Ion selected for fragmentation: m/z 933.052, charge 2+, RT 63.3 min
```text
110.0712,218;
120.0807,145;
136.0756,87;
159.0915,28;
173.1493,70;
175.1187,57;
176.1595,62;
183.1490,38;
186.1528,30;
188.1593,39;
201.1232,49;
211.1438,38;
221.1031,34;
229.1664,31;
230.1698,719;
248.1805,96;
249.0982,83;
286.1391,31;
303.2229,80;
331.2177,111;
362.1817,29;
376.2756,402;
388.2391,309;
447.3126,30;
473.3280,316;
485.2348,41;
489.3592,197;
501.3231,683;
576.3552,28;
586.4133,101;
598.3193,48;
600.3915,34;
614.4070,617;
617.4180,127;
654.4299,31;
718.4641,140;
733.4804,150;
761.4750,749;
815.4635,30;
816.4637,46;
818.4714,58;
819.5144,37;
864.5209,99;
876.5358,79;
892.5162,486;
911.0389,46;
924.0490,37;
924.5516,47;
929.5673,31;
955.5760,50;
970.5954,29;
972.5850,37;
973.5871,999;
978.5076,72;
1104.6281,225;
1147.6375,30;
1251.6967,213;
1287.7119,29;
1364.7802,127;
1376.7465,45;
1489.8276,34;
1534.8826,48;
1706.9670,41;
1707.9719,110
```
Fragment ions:
| m/z | ion |
|---|---|
| 120.08 | imm. F |
| 230.17 | intact tag |
| 303.22 | a(1)+ |
| 331.22 | b(1)+ |
| 376.28 | y(1)+ |
| 388.24 | b(2)+ |
| 473.33 | a(3)+ |
| 485.23 | internal-PGTTQ |
| 489.36 | y(2)+ |
| 501.32 | b(3)+ |
| 586.41 | a(4)+ |
| 598.32 | internal-PGTTQL |
| 600.39 | y(3)-NH3+ |
| 614.41 | b(4)+ |
| 617.42 | y(3)+ |
| 718.46 | y(4)+ |
| 733.48 | a(5)+ |
| 761.48 | b(5)+ |
| 819.51 | y(5)+ |
| 864.52 | a(6)+ |
| 876.54 | y(6)+ |
| 892.52 | b(6)+ |
| 924.05 | precursor-H2O++ |
| 924.55 | precursor-H2O++ 13C |
| 955.58 | y(7)-H2O+ |
| 973.59 | y(7)+ |
| 1104.63 | y(8)+ |
| 1147.64 | b(9)+ |
| 1251.70 | y(9)+ |
| 1364.78 | y(10)+ |
| 1376.75 | b(11)+ |
| 1489.83 | b(12)+ |
| 1534.88 | y(12)+ |
Candidate: (+229.16)-TGIIFMPGTTQLK(+229.16) (very high)
Mods: a TMT 6/10/11-plex tag on the N-terminus and a TMT 6/10/11-plex tag on K13
Formula: C80[13C]8H147N17[15N]2O22S
Share of listed intensity explained: 82%
Bond coverage: 12 of 12
From protein: Acyl-coenzyme A synthetase ACSM1, mitochondrial (Acsm1, Q91VA0)
Position in protein: 130-142
Taxon: Mus musculus
Neutral mass: 1864.089 Da
Order taken from the database: none

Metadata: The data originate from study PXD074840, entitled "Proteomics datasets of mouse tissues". Sample source (organism): Mus musculus. The sample: strain: C57BL/6N; sex: male and female mixed in TMT set. The peptides come from proteins digested with trypsin. MS/MS on Orbitrap Exploris 240, fragmentation by HCD.